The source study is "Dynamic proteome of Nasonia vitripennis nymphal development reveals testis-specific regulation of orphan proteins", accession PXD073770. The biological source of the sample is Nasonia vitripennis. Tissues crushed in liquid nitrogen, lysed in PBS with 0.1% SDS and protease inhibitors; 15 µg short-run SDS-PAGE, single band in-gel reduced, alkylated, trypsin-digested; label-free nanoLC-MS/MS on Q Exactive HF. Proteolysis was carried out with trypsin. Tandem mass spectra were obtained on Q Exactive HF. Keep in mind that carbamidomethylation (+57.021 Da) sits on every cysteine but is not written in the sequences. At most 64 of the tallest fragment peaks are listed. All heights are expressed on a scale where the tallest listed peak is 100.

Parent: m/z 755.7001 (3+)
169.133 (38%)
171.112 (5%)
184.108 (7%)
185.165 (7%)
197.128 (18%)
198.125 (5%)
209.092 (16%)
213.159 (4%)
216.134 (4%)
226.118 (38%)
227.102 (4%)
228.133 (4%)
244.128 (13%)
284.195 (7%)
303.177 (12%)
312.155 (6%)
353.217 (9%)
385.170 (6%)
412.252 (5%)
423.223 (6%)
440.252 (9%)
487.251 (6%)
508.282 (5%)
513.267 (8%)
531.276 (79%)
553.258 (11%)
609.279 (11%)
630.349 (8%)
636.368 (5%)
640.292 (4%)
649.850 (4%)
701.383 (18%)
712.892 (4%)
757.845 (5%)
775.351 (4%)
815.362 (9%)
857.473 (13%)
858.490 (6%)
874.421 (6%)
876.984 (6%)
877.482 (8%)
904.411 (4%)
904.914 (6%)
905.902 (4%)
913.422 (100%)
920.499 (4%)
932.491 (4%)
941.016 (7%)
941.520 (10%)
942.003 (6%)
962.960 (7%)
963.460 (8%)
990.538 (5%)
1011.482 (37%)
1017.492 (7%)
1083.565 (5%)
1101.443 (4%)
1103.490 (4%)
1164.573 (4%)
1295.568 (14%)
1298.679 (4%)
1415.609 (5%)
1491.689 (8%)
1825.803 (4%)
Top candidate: DKPVPVDVNDFCGVAVPGTEK with a sodium ion in place of a proton (+21.982 Da) (unlocalised)
Confidence in the match: 90%
Other possibilities: nothing close
Protein: Peptidase S1 domain-containing protein (100114610, A0A7M7IQW6) | Taxon: Nasonia vitripennis | Neutral mass: 2264.078 Da
Fragment annotation: 913.422 (y(17) 2+) | 531.276 (y(5)) | 226.118 (b(2)-H2O) | 169.133 (internal-PV-CO) | 1011.482 (y(19) 2+) | 701.383 (y(7)) | 197.128 (internal-PV) | 857.473 (y(9)) | 244.128 (b(2)) | 440.252 (b(4)) | 815.362 (y(15) 2+) | 963.460 (y(18) 2+ isotope) | 630.349 (y(6)) | 513.267 (y(5)-H2O) | 1017.492 (y(10)) | 962.960 (y(18) 2+) | 904.914 (y(17)-NH3 2+) | 423.223 (b(4)-NH3) | 312.155 (internal-PVD) | 385.170 (internal-PGTE) | 412.252 (a(4)) | 757.845 (y(14) 2+) | 171.112 (internal-VA) | 1415.609 (y(13)) | 636.368 (b(6)) | 228.133 (internal-GVA) | 904.411 (y(17)-H2O 2+) | 216.134 (a(2)) | 227.102 (b(2)-NH3) | 1164.573 (y(11))